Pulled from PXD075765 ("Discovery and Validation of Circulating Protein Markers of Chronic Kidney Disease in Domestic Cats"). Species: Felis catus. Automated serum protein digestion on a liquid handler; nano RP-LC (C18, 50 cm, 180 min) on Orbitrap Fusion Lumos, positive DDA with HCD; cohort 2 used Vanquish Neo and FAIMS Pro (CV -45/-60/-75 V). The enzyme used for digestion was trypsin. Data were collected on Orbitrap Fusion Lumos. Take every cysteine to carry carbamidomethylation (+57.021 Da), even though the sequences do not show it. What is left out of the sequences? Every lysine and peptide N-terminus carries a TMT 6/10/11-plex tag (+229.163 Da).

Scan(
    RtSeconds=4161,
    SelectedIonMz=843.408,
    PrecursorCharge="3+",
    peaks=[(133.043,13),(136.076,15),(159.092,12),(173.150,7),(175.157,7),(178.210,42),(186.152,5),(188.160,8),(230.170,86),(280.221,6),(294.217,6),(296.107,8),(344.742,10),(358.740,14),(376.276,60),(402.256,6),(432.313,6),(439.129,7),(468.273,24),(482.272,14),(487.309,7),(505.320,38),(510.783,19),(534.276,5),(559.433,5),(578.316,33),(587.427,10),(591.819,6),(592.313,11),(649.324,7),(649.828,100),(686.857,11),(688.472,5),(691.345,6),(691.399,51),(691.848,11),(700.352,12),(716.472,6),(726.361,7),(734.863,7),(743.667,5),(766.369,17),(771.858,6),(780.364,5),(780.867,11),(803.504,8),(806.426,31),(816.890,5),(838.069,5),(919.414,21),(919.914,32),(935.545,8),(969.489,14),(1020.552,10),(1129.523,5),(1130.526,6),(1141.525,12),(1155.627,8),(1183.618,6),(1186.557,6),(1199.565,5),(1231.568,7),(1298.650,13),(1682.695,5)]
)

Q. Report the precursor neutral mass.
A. The m/z less the proton mass (1.00728), all multiplied by 3, is 2527.202 Da.

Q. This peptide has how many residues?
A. Number of residues: 14.

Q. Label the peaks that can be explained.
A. {"y1 +K": 376.276, "y2 +E": 505.320, "y3 +W": 691.399, "y4 +D": 806.426, "y5 +Y": 969.489, "y6 +C": 1129.523, "b1 +K": 587.427, "b1 2+": 294.217, "b2 +E": 716.472, "b2 2+": 358.740, "b3 +S": 803.504, "b3 2+": 402.256, "b4 2+ +C": 482.272, "b5 +G": 1020.552, "b5 2+": 510.783, "b6 +Y": 1183.618, "b6 2+": 592.313, "b7 +D": 1298.650, "b7 2+": 649.828, "b8 2+ +T": 700.352, "b9 2+ +C": 780.364, "b11 2+ +YD": 919.414, "y2-H2O": 487.309, "b8-H2O 2+": 691.345, "b9-NH3 2+": 771.858, "a1": 559.433, "a2": 688.472, "a6": 1155.627, "internal-CYD": 439.129, "C(cam) immonium": 133.043, "Y immonium": 136.076, "W immonium": 159.092, "tag ion": 230.170, "b11 2+ isotope": 919.914, "y6 isotope": 1130.526}

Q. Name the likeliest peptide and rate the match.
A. KESCGYDTCYDWEK
Probability: 99%
Alternatives: none

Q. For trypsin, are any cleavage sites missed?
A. Missed cleavage count: 1; located after K1.

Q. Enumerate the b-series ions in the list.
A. b1, b2, b3, b4, b5, b6, b7, b8, b9 and b11.

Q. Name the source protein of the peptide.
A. Complement component C6 (C6, A0ABI7YTL9), residues 857 to 870.

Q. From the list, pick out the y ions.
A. y1, y2, y3, y4, y5 and y6.